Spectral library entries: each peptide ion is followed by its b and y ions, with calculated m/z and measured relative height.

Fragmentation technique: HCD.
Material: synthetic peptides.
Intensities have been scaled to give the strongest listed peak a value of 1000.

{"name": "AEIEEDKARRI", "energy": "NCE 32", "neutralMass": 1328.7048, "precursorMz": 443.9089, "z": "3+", "ions": [[201.087,200,"b2+"],[288.203,10,"y2+"],[322.222,260,"y5++"],[379.735,70,"y6++"],[444.257,200,"y7++"],[508.778,960,"y8++"],[565.320,1000,"y9++"],[629.841,220,"y10++"]]}

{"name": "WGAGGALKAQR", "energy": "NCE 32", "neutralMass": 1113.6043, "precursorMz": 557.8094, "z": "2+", "ions": [[175.119,190,"y1+"],[244.108,560,"b2+"],[303.178,100,"y2+"],[308.200,30,"y5++"],[315.145,200,"b3+"],[343.719,30,"y6++"],[372.167,50,"b4+"],[372.230,80,"y7++"],[374.215,430,"y3+"],[400.741,460,"y8++"],[429.188,30,"b5+"],[436.259,720,"y9++"],[464.770,1000,"y10++"],[500.225,60,"b6+"],[502.310,350,"y4+"],[613.309,40,"b7+"],[615.394,310,"y5+"],[686.431,150,"y6+"],[741.404,20,"b8+"],[743.452,250,"y7+"],[800.474,660,"y8+"],[871.511,390,"y9+"],[928.532,700,"y10+"]]}

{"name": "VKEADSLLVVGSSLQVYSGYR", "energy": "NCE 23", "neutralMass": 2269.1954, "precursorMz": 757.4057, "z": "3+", "ions": [[175.119,111,"y1+"],[395.204,222,"y3+"],[436.717,56,"y7++"],[478.277,278,"b9++"],[482.236,389,"y4+"],[527.811,167,"b10++"],[543.277,111,"b5+"],[556.322,111,"b11++"],[580.291,56,"y10++"],[643.354,111,"b13++"],[645.299,944,"y5+"],[658.336,278,"y12++"],[707.870,222,"y13++"],[743.393,167,"b7+"],[744.367,833,"y6+"],[763.925,222,"b15++"],[813.459,111,"b16++"],[856.477,500,"b8+"],[872.426,1000,"y7+"],[938.507,222,"b18++"],[955.546,722,"b9+"],[985.510,278,"y8+"],[1054.614,222,"b10+"],[1072.542,167,"y9+"],[1111.636,56,"b11+"],[1159.574,167,"y10+"],[1216.596,611,"y11+"],[1285.700,111,"b13+"],[1315.664,222,"y12+"]]}

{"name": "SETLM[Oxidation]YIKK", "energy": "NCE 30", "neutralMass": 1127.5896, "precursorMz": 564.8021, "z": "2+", "ions": [[147.113,370,"y1+"],[217.082,990,"b2+"],[275.208,400,"y2+"],[318.130,350,"b3+"],[349.699,20,"y5++"],[388.292,110,"y3+"],[406.241,60,"y6++"],[431.214,60,"b4+"],[456.765,680,"y7++"],[521.286,120,"y8++"],[551.355,260,"y4+"],[578.249,60,"b5+"],[698.391,460,"y5+"],[741.312,70,"b6+"],[811.475,380,"y6+"],[854.396,40,"b7+"],[912.522,1000,"y7+"]]}

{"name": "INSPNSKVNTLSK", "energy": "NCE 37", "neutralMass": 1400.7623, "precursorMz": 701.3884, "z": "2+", "ions": [[147.113,340,"y1+"],[228.134,740,"b2+"],[234.145,850,"y2+"],[315.166,330,"b3+"],[347.229,70,"y3+"],[448.277,140,"y4+"],[495.783,230,"y9++"],[544.309,1000,"y10++"],[562.320,330,"y5+"],[587.825,540,"y11++"],[644.846,150,"y12++"],[661.388,370,"y6+"],[741.389,40,"b7+"],[789.483,170,"y7+"],[876.515,430,"y8+"],[990.558,320,"y9+"],[1087.611,610,"y10+"],[1174.643,250,"y11+"],[1288.686,40,"y12+"]]}

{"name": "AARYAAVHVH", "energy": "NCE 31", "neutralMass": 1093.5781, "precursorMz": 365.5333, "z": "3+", "ions": [[143.081,50,"b2+"],[156.077,1000,"y1+"],[196.606,370,"y3++"],[231.627,20,"b4++"],[246.140,130,"y4++"],[255.145,570,"y2+"],[267.145,80,"b5++"],[281.658,40,"y5++"],[299.183,270,"b3+"],[302.664,20,"b6++"],[317.177,10,"y6++"],[392.204,460,"y3+"],[420.727,30,"b8++"],[462.246,240,"b4+"],[476.759,30,"y8++"],[491.272,160,"y4+"],[512.278,140,"y9++"],[533.283,570,"b5+"],[562.310,90,"y5+"],[604.320,870,"b6+"],[633.347,50,"y6+"],[703.389,170,"b7+"]]}

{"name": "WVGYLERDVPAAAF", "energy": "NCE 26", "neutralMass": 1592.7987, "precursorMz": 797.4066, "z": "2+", "ions": [[166.086,370,"y1+"],[237.123,420,"y2+"],[286.155,440,"b2+"],[308.160,120,"y3+"],[343.176,110,"b3+"],[379.198,20,"y4+"],[476.250,1000,"y5+"],[506.240,50,"b4+"],[510.251,20,"b8++"],[559.785,150,"b9++"],[575.319,40,"y6+"],[608.311,120,"b10++"],[619.324,50,"b5+"],[643.830,310,"b11++"],[679.349,550,"b12++"],[714.867,310,"b13++"],[846.447,50,"y8+"],[904.468,30,"b7+"],[975.489,90,"y9+"],[1019.495,130,"b8+"],[1088.573,140,"y10+"],[1118.563,960,"b9+"],[1251.637,50,"y11+"],[1286.653,140,"b11+"],[1308.658,520,"y12+"],[1357.690,190,"b12+"],[1407.727,30,"y13+"],[1428.727,50,"b13+"]]}